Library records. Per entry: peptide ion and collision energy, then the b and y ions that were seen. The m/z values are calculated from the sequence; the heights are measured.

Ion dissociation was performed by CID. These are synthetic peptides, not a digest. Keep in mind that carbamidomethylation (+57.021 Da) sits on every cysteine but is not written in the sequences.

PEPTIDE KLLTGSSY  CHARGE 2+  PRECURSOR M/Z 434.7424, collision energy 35
182.0812 / 57 [y1]
242.1863 / 11 [b2]
269.1132 / 33 [y2]
344.2054 / 2 [b7^2]
355.2704 / 63 [b3]
356.1452 / 20 [y3]
413.1667 / 19 [y4]
456.3181 / 46 [b4]
513.3395 / 12 [b5]
514.2144 / 83 [y5]
600.3715 / 40 [b6]
627.2985 / 22 [y6]
687.4036 / 100 [b7]

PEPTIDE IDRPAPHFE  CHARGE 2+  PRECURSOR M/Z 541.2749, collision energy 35
277.1583 / 3 [b5^2]
295.1288 / 41 [y2]
300.6425 / 2 [y5^2]
325.6847 / 6 [b6^2]
385.2194 / 17 [b3]
394.2141 / 99 [b7^2]
427.2194 / 69 [y7^2]
432.1878 / 8 [y3]
467.7483 / 100 [b8^2]
482.2722 / 3 [b4]
484.7329 / 7 [y8^2]
529.2405 / 27 [y4]
553.3093 / 25 [b5]
650.3621 / 9 [b6]
697.3304 / 13 [y6]
787.4210 / 71 [b7]
853.4315 / 2 [y7]
934.4894 / 4 [b8]

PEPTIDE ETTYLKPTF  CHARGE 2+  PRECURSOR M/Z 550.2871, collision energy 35
166.0863 / 4 [y1]
231.0975 / 3 [b2]
267.1339 / 2 [y2]
332.1452 / 1 [b3]
364.1867 / 21 [y3]
384.7182 / 2 [y6^2]
435.2420 / 4 [y7^2]
467.7477 / 4 [b8^2]
492.2816 / 100 [y4]
495.2086 / 3 [b4]
605.3657 / 31 [y5]
608.2926 / 7 [b5]
736.3876 / 4 [b6]
768.4291 / 9 [y6]
869.4767 / 11 [y7]
934.4880 / 4 [b8]

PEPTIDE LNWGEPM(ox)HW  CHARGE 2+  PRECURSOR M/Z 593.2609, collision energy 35
205.0972 / 6 [y1]
228.1343 / 41 [b2]
342.1561 / 25 [y2]
358.1471 / 3 [y5^2]
386.6578 / 3 [y6^2]
414.2136 / 30 [b3]
471.2350 / 25 [b4]
479.6974 / 43 [y7^2]
489.1915 / 4 [y3]
491.2160 / 13 [b8^2]
536.7189 / 27 [y8^2]
586.2442 / 100 [y4]
600.2776 / 28 [b5]
697.3304 / 8 [b6]
715.2868 / 15 [y5]
772.3083 / 91 [y6]
844.3658 / 3 [b7]
958.3876 / 87 [y7]
981.4247 / 8 [b8]
1072.4305 / 3 [y8]

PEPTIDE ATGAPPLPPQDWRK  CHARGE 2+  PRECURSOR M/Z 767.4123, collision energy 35
301.1506 / 2 [b4]
398.2034 / 1 [b5]
489.2932 / 21 [y3]
520.2878 / 2 [y8^2]
604.3202 / 3 [y4]
608.3402 / 24 [b7]
617.3406 / 100 [y10^2]
652.8591 / 5 [y11^2]
681.3699 / 9 [y12^2]
694.3595 / 3 [b13^2]
705.3930 / 3 [b8]
732.3787 / 3 [y5]
829.4315 / 4 [y6]
926.4843 / 44 [y7]
930.5043 / 1 [b10]
1039.5684 / 1 [y8]
1045.5312 / 6 [b11]
1136.6211 / 7 [y9]
1233.6738 / 14 [y10]
1387.7117 / 2 [b13]

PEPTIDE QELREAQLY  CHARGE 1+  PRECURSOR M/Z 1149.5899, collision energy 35
527.2936 / 1 [b4]
656.3362 / 2 [b5]
727.3734 / 2 [b6]
779.4046 / 3 [y6]
855.4319 / 5 [b7]
892.4887 / 100 [y7]
968.5160 / 13 [b8]

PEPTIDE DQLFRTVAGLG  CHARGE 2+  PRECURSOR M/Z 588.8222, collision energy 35
189.1234 / 2 [y2]
244.0928 / 7 [b2]
246.1448 / 8 [y3]
317.1819 / 7 [y4]
357.1768 / 5 [b3]
416.2504 / 2 [y5]
430.7349 / 3 [b7^2]
466.2534 / 4 [b8^2]
467.2794 / 2 [y9^2]
494.7642 / 11 [b9^2]
504.2453 / 8 [b4]
517.2980 / 6 [y6]
531.3087 / 5 [y10^2]
551.3062 / 100 [b10^2]
660.3464 / 6 [b5]
673.3992 / 7 [y7]
761.3940 / 9 [b6]
820.4676 / 10 [y8]
860.4625 / 20 [b7]
931.4996 / 35 [b8]
933.5516 / 13 [y9]
988.5211 / 13 [b9]

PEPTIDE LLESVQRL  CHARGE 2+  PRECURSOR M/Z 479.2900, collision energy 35
227.1754 / 43 [b2]
288.2030 / 13 [y2]
301.6847 / 1 [y5^2]
356.2180 / 15 [b3]
366.2060 / 15 [y6^2]
413.7427 / 58 [b7^2]
416.2616 / 35 [y3]
422.7480 / 12 [y7^2]
443.2500 / 11 [b4]
515.3300 / 13 [y4]
542.3184 / 10 [b5]
602.3621 / 32 [y5]
670.3770 / 6 [b6]
731.4046 / 100 [y6]
826.4781 / 14 [b7]
844.4887 / 4 [y7]